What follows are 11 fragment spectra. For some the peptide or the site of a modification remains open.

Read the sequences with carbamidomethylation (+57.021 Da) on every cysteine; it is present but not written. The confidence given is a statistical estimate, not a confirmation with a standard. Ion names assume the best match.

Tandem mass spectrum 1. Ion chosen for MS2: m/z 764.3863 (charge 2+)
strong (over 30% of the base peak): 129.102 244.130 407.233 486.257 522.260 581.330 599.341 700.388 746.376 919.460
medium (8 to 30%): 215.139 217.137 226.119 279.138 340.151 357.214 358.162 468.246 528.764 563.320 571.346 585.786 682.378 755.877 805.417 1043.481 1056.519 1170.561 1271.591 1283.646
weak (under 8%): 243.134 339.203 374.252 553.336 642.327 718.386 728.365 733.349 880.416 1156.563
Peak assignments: no assignments
Sequence: none found

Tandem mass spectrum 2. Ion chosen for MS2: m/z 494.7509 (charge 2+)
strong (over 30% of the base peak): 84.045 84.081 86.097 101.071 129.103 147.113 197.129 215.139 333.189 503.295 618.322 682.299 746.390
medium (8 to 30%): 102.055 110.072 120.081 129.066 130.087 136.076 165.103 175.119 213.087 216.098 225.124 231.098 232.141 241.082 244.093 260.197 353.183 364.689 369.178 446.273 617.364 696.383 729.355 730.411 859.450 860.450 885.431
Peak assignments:
- 84.045: E-H2O immonium
- 86.097: L/I immonium
- 101.071: Q immonium
- 102.055: a1
- 175.119: y1
- 215.139: a2
- 216.098: internal-QN(+0.98)-CO
- 225.124: b2-H2O
- 232.141: y2
- 244.093: internal-QN(+0.98)
- 333.189: y3
- 353.183: b3-H2O
- 364.689: y7-H2O^2+
- 446.273: y4
- 503.295: y5
- 618.322: y6
- 729.355: y7-NH3
Sequence: ELQN(+0.98)GITGR (prob. 90%)

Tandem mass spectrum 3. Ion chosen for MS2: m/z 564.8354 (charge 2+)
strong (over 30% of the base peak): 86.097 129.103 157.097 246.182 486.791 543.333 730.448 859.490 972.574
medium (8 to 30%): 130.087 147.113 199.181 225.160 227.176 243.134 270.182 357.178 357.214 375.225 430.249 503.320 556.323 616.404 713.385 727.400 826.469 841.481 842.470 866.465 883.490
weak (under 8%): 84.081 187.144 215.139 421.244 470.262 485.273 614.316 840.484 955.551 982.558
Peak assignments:
- 84.081: K-NH3 immonium
- 86.097: L/I immonium
- 129.103: y1-H2O
- 130.087: y1-NH3
- 147.113: y1
- 215.139: internal-LE-CO
- 243.134: internal-LE
- 246.182: y2
- 357.178: internal-LEN
- 357.214: y3-H2O
- 375.225: y3
- 421.244: y7-H2O^2+
- 430.249: y7^2+
- 470.262: internal-LENL
- 485.273: internal-ENLK
- 486.791: y8^2+
- 503.320: y4
- 616.404: y5
- 730.448: y6
- 841.481: y7-H2O
- 842.470: y7-NH3
- 859.490: y7
- 955.551: y8-NH3
- 972.574: y8
Sequence: (+42.01)-ILENLKEVK isolated at M+1 (prob. 90%)

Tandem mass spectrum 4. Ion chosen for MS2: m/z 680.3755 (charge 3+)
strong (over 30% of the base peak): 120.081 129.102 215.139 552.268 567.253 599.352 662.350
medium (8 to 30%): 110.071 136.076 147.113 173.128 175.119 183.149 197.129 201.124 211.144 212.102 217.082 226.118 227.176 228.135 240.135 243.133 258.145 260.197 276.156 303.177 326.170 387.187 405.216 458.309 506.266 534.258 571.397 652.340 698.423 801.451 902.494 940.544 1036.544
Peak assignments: no assignments
Sequence: unknown

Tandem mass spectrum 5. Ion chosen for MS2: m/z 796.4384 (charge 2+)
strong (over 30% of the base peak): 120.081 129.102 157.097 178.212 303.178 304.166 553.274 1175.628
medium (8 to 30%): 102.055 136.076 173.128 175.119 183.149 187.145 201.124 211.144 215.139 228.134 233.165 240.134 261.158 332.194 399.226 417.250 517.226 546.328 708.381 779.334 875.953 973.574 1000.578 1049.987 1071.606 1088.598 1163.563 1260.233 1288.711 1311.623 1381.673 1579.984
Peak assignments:
- 120.081: F immonium
- 129.102: y1-H2O
- 261.158: y3
- 332.194: y4
- 546.328: y6
- 973.574: y10
- 1088.598: y11
- 1175.628: y12
- 1288.711: y13
Sequence: (+42.01)-IFISDSNLITIAGGK isolated at M+1 (prob. 90%)

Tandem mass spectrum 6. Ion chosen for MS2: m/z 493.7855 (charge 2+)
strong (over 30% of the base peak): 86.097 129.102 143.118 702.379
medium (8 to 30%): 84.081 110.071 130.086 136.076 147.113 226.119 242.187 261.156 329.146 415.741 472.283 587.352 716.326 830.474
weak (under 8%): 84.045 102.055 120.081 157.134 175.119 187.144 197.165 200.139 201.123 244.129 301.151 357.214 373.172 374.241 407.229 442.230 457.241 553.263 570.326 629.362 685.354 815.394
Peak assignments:
- 84.081: K-NH3 immonium
- 86.097: L/I immonium
- 129.102: y1-H2O
- 130.086: y1-NH3
- 147.113: y1
- 244.129: y2-NH3
- 261.156: y2
- 301.151: internal-KDG
- 329.146: internal-DGGV
- 357.214: y3-NH3
- 374.241: y3
- 407.229: y8-NH3^2+
- 415.741: y8^2+
- 570.326: y6-NH3
- 587.352: y6
- 685.354: y7-NH3
- 702.379: y7
- 830.474: y8
Sequence: (+42.01)-LKDGGVINK isolated at M+1 (prob. 90%)

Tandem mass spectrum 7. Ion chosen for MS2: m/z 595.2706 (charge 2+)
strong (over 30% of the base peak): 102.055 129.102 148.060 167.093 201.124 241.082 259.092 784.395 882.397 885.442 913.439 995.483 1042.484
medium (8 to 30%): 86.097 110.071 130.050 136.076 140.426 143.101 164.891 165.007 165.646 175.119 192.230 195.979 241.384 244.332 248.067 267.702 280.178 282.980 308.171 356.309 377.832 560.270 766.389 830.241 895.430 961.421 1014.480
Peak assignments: no assignments
Sequence: unassigned

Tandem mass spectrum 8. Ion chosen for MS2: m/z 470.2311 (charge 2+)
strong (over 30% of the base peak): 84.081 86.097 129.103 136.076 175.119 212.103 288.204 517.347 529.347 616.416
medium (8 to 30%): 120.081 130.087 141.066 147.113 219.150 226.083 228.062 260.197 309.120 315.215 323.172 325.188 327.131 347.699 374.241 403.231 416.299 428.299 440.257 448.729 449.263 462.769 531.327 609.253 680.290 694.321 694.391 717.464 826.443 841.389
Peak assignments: no assignments
Sequence: unidentified

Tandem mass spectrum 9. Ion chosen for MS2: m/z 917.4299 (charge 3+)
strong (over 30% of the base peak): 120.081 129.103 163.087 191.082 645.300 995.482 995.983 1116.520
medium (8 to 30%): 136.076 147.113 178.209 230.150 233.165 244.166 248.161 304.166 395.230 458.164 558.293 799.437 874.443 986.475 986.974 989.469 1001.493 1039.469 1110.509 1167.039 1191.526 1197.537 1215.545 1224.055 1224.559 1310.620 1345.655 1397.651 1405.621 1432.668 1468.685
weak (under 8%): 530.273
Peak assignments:
- 120.081: F immonium
- 129.103: y1-H2O
- 136.076: Y immonium
- 147.113: y1
- 230.150: y2-H2O
- 248.161: y2
- 395.230: y3
- 458.164: internal-NNND
- 530.273: internal-PRFE
- 558.293: y4
- 645.300: b5
- 799.437: y6
- 986.475: y16-H2O^2+
- 986.974: y16-NH3^2+
- 995.482: y16^2+
- 995.983: y16^2+ M+1
- 1001.493: y8
- 1116.520: y9
- 1167.039: y19^2+
- 1215.545: y20-NH3^2+
- 1224.055: y20^2+
- 1224.559: y20^2+ M+1
- 1345.655: y11
Sequence: (+42.01)-FLNNNDPRFEDTKDSDLQYFTK isolated at M+1 (prob. 75%) / (+42.01)-FLNNN(+0.98)DPRFEDTKDSDLQYFTK (prob. 5%)

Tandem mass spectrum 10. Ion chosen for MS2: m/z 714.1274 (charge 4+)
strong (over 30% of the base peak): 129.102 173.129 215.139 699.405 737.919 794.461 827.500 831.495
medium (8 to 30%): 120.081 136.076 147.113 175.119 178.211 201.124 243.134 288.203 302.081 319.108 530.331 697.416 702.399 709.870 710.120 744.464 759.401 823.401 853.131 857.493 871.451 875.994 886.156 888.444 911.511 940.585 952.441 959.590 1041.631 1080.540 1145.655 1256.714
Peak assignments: no assignments
Sequence: no peptide assigned

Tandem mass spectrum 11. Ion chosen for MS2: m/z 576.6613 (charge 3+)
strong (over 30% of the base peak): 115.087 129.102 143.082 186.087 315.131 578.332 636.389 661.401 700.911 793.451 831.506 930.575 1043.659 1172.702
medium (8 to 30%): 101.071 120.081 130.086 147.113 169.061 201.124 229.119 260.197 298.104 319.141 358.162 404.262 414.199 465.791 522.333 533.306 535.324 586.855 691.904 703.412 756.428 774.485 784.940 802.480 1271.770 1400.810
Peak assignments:
- 101.071: Q immonium
- 129.102: y1-H2O
- 130.086: y1-NH3
- 147.113: y1
- 186.087: internal-GQ
- 201.124: internal-EV-CO
- 229.119: internal-EV
- 315.131: internal-GQE
- 358.162: internal-EVE
- 404.262: y3
- 414.199: internal-GQEV
- 465.791: y8^2+
- 522.333: y9^2+
- 533.306: y4
- 586.855: y10^2+
- 636.389: y11^2+
- 661.401: y5
- 691.904: y12-H2O^2+
- 700.911: y12^2+
- 756.428: y13-NH3^2+
- 774.485: y6
- 784.940: y14-NH3^2+
- 793.451: y14^2+
- 831.506: y7
- 930.575: y8
- 1043.659: y9
- 1172.702: y10
- 1271.770: y11
- 1400.810: y12
Sequence: (+42.01)-VGQEVEIVGIKETRK isolated at M+1 (prob. 99%)

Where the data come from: Sample: Borreliella burgdorferi.